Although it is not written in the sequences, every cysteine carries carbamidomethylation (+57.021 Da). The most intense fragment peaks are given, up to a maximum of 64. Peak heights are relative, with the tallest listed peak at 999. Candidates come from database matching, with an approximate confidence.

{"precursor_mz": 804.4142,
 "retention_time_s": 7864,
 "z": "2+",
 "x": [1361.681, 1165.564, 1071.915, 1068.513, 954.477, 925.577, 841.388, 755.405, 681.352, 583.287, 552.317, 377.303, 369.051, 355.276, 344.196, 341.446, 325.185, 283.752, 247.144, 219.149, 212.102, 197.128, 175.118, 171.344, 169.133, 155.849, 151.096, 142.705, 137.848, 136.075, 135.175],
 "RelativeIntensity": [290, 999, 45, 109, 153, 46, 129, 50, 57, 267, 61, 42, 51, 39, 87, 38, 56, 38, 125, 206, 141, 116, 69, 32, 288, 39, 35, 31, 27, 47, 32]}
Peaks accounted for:
* 175.12 = y1
* 552.32 = y4
* 681.35 = y5
* 841.39 = y6
* 954.48 = y7
* 1068.51 = y8
* 1165.56 = y9
* 583.29 = y9++
* 1361.68 = y11
* 247.14 = b2
* 344.20 = b3
* 219.15 = a2
* 169.13 = PV-CO internal
* 197.13 = PV internal
* 212.10 = PN internal
* 325.19 = PNI internal
* 136.08 = imm Y
Peptide matches:
#1 VFPVPNICEYLTR	99%
Modified residues: only the fixed ones | Mass error: -2.4 ppm | Matched intensity: 85% | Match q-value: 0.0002 | From protein: Inositol 1,4,5-trisphosphate-gated calcium channel ITPR2 (ITPR2, Q14571) | Cleavage: one end was not made by the enzyme

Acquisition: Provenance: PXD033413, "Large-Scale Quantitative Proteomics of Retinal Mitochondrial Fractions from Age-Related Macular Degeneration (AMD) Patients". In terms of species, the sample is from Homo sapiens. The sample: material: retinal pigment epithelium, organelle-enriched fraction; clinical group: early AMD (Minnesota Grading System stage 2). The digestion used trypsin. Note that the instrument was Orbitrap Fusion Lumos.